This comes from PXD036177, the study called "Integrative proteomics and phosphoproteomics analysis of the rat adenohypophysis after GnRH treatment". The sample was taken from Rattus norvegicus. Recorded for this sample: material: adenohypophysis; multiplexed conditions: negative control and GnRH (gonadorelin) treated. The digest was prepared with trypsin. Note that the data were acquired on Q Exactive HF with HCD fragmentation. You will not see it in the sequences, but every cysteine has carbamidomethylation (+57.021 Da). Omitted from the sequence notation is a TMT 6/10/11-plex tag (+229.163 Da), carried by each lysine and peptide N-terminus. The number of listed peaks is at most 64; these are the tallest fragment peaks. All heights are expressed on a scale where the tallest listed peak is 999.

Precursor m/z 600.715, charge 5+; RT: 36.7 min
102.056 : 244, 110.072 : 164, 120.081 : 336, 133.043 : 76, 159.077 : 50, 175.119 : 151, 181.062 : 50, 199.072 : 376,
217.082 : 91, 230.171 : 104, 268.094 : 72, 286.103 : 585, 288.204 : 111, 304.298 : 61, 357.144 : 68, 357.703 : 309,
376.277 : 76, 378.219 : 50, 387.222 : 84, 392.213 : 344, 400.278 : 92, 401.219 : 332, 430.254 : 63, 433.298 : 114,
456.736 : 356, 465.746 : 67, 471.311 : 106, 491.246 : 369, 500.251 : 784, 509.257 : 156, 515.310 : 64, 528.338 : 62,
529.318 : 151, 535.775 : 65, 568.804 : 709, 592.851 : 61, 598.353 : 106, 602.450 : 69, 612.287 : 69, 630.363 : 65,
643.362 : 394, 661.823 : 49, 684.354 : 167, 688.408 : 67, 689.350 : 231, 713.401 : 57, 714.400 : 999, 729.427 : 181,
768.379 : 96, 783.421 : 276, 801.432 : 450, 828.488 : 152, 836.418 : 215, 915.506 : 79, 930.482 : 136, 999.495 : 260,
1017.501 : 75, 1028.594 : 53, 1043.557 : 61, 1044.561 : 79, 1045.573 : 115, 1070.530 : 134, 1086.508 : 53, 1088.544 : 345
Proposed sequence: EAVCFIPGEGHTLQEHHVVLVEGGR
Reliability: 90%
Modified residues: only the fixed ones | Formula: C129[13C]4H208N37[15N]O39S | Explained intensity: 26% | Bonds covered: 9 of 24 | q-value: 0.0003 | Protein: Small ribosomal subunit protein uS12m (Mrps12, A0ABK0M531) | Location: 110-134 | Organism: Rattus norvegicus | Order taken from the database: E1-A2, P7-H17, L20-G24
Labelled peaks:
175.12: y1
630.36: y6
729.43: y7
828.49: y8
684.35: y19+++
430.25: b2
529.32: b3
689.35: b4
836.42: b5
500.25: y5-NH3
102.06: E immonium
110.07: H immonium
120.08: F immonium
133.04: C(cam) immonium
230.17: whole tag